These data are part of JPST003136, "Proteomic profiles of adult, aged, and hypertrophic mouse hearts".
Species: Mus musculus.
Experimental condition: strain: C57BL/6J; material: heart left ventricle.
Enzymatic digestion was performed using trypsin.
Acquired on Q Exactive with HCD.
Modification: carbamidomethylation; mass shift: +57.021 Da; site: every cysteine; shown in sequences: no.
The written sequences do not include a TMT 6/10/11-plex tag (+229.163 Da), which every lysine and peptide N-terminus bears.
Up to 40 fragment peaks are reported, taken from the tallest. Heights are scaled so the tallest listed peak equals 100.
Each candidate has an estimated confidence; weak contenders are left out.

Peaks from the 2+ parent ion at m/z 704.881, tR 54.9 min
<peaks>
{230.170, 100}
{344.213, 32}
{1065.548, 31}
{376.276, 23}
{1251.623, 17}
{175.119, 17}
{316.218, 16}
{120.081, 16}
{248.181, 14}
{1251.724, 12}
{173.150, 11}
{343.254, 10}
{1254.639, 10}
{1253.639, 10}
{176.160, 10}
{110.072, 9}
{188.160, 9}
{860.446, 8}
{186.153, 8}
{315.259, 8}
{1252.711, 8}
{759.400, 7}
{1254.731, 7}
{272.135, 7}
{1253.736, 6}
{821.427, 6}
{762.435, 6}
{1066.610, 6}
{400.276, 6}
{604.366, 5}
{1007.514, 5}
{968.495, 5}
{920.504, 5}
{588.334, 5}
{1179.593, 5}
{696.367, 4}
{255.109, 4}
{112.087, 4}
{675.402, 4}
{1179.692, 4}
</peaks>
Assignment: NPFGNTFLNR
Confidence in the match: near certain, 99%
Modifications: only the fixed ones
Elemental formula: C61[13C]4H98N17[15N]O17
Theoretical neutral mass: 1407.7462 Da
Matched intensity: 55%
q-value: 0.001
Protein match: EH domain-containing protein 2 (Ehd2, Q8BH64)
Protein positions: 126-135
Measured neutral mass: 1407.747 Da
Specificity: one end was not made by the enzyme
Residues the ladder does not order: G4-N5, L8-N9
Labelled peaks: 175.119 = y1+, 821.427 = y7+, 968.495 = y8+, 1065.548 = y9+, 344.213 = b1+, 588.334 = b3+, 759.400 = b5+, 860.446 = b6+, 1007.514 = b7+, 272.135 = y2-NH3+, 316.218 = a1+, 696.367 = precursor-NH3++, 112.087 = Imm-R-NH3, 120.081 = Imm-F, 230.170 = tag ion